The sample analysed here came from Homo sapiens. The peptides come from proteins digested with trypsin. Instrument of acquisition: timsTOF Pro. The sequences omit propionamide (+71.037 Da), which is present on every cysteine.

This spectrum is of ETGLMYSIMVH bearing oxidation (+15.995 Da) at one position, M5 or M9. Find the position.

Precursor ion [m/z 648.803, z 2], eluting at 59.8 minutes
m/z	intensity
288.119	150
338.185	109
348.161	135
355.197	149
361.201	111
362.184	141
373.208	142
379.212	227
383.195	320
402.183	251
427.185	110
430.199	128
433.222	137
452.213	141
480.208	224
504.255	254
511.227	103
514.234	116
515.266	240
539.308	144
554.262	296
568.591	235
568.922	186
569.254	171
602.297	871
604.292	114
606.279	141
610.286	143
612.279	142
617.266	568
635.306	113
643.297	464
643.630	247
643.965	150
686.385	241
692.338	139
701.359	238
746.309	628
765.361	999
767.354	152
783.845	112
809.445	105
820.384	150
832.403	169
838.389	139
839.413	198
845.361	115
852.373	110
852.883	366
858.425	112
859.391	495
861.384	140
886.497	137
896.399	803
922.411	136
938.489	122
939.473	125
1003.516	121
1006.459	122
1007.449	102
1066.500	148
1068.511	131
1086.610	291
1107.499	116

The modified residue is M9: ETGLMYSIM[+15.9949]VH. Checked against y3 at 402.183, y5 at 602.297 and y6 at 765.361: M9 fits, no fit for M5.

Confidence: 95%
Fragment ions: 288.12 [b3] | 338.19 [y3-CH4SO] | 348.16 [int. SIM[+15.9949]] | 383.20 [b4-H2O] | 402.18 [y3] | 511.23 [int. YSIM[+15.9949]] | 514.23 [b5-H2O] | 515.27 [y4] | 602.30 [y5] | 701.36 [y6-CH4SO] | 765.36 [y6] | 832.40 [y7-CH4SO] | 896.40 [y7] | 1066.50 [y9]